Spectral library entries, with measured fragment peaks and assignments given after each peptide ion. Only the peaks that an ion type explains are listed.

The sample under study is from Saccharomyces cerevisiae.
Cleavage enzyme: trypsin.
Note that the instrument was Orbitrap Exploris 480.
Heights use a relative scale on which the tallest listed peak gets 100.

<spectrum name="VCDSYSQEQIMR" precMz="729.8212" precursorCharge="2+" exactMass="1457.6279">
<moz>136.076 175.090 175.120 203.085 306.157 318.113 547.302 676.345 804.404 891.435 1054.492 1256.570</moz>
<RelativeIntensity>26.0 22.9 19.7 27.1 19.7 16.5 23.2 16.9 40.8 100.0 30.0 16.7</RelativeIntensity>
<label>"Y immonium" "a2" "y1" "b2" "y2" "b3" "y4" "y5" "y6" "y7" "y8" "y10"</label>
</spectrum>
Probability correct: 99%